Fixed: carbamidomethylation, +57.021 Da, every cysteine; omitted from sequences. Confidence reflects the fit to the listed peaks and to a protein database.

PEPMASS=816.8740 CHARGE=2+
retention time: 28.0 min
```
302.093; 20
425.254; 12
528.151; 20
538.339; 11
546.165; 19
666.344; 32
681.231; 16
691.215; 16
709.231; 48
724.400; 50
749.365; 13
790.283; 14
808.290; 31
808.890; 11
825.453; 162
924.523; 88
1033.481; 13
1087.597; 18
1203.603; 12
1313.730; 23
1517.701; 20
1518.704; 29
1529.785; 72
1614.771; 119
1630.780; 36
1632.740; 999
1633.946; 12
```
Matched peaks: y(3) +HLR at 425.254, y(4) +I at 538.339, y(6) +GE at 724.400, y(7) +T at 825.453, y(8) +V at 924.523, y(9) +Y at 1087.597, y(11)²⁺ +ED at 666.344, y(13) +GE at 1517.701, b(3) +DGE at 302.093, b(5) +ED at 546.165, b(6) +Y at 709.231, b(7) +V at 808.290, b(5)-H2O at 528.151, b(6)-H2O at 691.215, b(7)-H2O at 790.283, a(6) at 681.231, prec at 1632.740, y(13)+i at 1518.704
Interpretation: DGEEDYVTGEIHLR
Match probability: 0.99
PTMs: none
Chemical formula: C69H105N19O27
Calculated monoisotopic mass: 1631.7427 Da
Precursor error: -5.7 ppm
Intensity explained: 84%
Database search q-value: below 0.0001
From protein: non-specific serine/threonine protein kinase (PDIGIT_LOCUS13740, A0A9W4UR11)
Position in protein: 439-452
Order not shown by the fragments: G2-E3, E4-D5, G9-E10, H12-R14

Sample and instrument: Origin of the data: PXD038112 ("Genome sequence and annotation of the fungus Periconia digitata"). organism=Periconia digitata. The sample was digested using trypsin. The peptides were measured on timsTOF Pro.